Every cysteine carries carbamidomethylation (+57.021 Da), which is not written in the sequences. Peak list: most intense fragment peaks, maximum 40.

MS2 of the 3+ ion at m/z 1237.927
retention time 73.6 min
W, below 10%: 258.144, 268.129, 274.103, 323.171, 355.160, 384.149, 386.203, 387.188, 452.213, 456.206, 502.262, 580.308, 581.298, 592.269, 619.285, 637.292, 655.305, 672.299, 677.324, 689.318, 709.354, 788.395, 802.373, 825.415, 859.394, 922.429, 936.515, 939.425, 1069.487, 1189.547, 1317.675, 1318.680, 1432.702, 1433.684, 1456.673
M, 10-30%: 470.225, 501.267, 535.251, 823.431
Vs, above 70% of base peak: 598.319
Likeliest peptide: TGDAGPVGP(+15.99)PGP(+15.99)PGP(+15.99)PGPP(+15.99)GPPSAGFDFSFLPQPPQEK - 0.10 / TGDAGPVGPP(+15.99)GP(+15.99)PGP(+15.99)PGPPGP(+15.99)PSAGFDFSFLPQPPQEK - 0.10 / TGDAGPVGP(+15.99)PGPP(+15.99)GP(+15.99)PGPPGP(+15.99)PSAGFDFSFLPQPPQEK - 0.10 / TGDAGPVGP(+15.99)PGP(+15.99)PGPP(+15.99)GPPGP(+15.99)PSAGFDFSFLPQPPQEK - 0.10
Ions assigned (top candidate): y2-H2O = 258.14, internal GP(+15.99)P = 268.13, b3 = 274.10, internal PQP = 323.17, internal PQE = 355.16, b5-H2O = 384.15, y3-H2O = 386.20, y3-NH3 = 387.19, internal PPQE = 452.21, y4 = 501.27, internal P(+15.99)PGP(+15.99)PG = 535.25, y5-H2O = 580.31, y5-NH3 = 581.30, y5 = 598.32, b8-H2O = 637.29, b8 = 655.31, internal PQPPQE = 677.32, y6-NH3 = 709.35, y7 = 823.43, b11 = 922.43, y8 = 936.52, b14 = 1189.55, y11 = 1317.68, y11 M+1 = 1318.68, y12 = 1432.70, b17 = 1456.67

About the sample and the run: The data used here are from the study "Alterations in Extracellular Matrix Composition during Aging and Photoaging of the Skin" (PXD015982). Derived from Homo sapiens. Conditions of this sample: material: skin, inner arm (sun-protected); extract: insoluble ECM fraction (CNBr digest). Digested with trypsin. Recorded on LTQ Orbitrap Velos.